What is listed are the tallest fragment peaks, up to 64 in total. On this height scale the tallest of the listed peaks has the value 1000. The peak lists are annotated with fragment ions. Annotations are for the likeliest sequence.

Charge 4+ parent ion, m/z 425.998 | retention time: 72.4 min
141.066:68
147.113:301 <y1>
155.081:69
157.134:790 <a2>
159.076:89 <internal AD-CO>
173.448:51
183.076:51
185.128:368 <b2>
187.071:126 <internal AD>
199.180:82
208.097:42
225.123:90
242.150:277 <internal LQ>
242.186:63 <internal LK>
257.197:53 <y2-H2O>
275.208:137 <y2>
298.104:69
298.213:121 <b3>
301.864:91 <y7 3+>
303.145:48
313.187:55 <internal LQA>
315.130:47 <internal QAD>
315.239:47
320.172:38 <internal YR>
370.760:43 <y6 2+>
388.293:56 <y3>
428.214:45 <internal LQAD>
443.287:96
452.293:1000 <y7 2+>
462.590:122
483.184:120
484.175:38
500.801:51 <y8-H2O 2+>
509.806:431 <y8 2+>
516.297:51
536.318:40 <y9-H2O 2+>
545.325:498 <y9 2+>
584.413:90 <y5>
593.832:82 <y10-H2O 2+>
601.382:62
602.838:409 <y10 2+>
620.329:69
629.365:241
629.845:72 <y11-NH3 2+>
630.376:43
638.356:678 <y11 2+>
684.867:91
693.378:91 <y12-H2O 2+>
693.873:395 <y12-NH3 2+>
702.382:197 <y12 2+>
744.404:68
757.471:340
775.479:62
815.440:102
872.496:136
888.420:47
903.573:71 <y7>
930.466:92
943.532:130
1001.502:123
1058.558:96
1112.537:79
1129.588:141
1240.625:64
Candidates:
* ALLQADADYRPVLKK, 0.99
Chemical formula: C77H129N21O22
Matched intensity: 69%
Bonds covered: 12 of 14
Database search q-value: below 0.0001
Source protein: Small ribosomal subunit protein uS9 (rpsI, A0A3E2V909)
Organism: Enterocloster citroniae
Measured neutral mass: 1699.963 Da
Order not shown by the fragments: A1-L2, P11-V12

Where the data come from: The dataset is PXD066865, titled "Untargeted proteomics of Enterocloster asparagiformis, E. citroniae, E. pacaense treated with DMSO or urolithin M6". Sample conditions: material: cell lysate; treatment: vehicle (DMSO); time: 4 h. The proteins had been digested by trypsin. Acquisition instrument: Orbitrap Fusion.